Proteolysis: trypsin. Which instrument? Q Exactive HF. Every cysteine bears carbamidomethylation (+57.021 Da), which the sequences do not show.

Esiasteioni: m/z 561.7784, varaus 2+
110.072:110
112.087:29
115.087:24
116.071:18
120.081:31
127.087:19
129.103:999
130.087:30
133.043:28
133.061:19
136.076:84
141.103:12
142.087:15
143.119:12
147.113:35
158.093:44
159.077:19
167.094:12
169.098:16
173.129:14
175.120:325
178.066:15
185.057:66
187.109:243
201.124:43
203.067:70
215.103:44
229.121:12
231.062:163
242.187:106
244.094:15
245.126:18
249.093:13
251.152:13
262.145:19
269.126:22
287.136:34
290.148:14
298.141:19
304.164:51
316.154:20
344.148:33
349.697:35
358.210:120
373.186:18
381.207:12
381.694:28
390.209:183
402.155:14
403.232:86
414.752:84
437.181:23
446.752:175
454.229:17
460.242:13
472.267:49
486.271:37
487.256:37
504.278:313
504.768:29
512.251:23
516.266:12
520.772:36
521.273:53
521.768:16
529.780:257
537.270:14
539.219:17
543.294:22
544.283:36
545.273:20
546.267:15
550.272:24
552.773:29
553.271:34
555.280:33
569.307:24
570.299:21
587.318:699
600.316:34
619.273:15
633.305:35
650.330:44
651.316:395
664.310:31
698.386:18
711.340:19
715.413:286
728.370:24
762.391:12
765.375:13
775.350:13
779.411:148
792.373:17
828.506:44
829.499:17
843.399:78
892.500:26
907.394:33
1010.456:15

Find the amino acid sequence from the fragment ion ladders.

The precursor, m/z 561.7784 with charge state 2+, has neutral mass 1121.542 Da.

Series: y; read from: C-terminus; start: water plus a proton (19.018):
y1 175.120: +156.102 = R
y2 304.164: +129.044 = E
y3 403.232: +99.068 = V
y4 504.278: +101.046 = T
y5 651.316: +147.038 = M(+15.99)
y6 779.411: +128.095 = K
y7 892.500: +113.089 = L/I
From the final y ion to the full peptide (MH+): 230.05 = tentatively D + D

Here is the b series, read from the N-terminus and starting from a proton (1.007):
b2 231.062: +230.055 = tentatively D + D
b3 344.148: +113.086 = L/I
b5 619.273: +275.125 = possibly F + Q, or K + M(+15.99)

The steps fix <gap 230.055>LKM[Oxidation]TVER, where a mass stands for residues that they leave open. Read L as L or I.

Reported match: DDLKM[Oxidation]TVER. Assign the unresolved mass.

230.055: DD, 230.054 by calculation
Calculated mass 1121.539 Da; observed 1121.542 Da.

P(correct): 0.99
Peak labels: 112.087 immonium R-NH3, 158.093 y1-NH3, 175.120 y1, 203.067 a2, 231.062 b2, 287.136 y2-NH3, 304.164 y2, 316.154 a3, 344.148 b3, 358.210 y6-CH4SO^2+, 381.207 y6-H2O^2+, 381.694 y6-NH3^2+, 390.209 y6^2+, 403.232 y3, 414.752 y7-CH4SO^2+, 446.752 y7^2+, 454.229 b4-H2O, 486.271 y4-H2O, 487.256 y4-NH3, 504.278 y4, 529.780 precursor-CH4SO^2+, 552.773 precursor-H2O^2+, 553.271 precursor-NH3^2+, 555.280 b5-CH4SO, 587.318 y5-CH4SO, 619.273 b5, 633.305 y5-H2O, 651.316 y5, 715.413 y6-CH4SO, 762.391 y6-NH3, 779.411 y6, 892.500 y7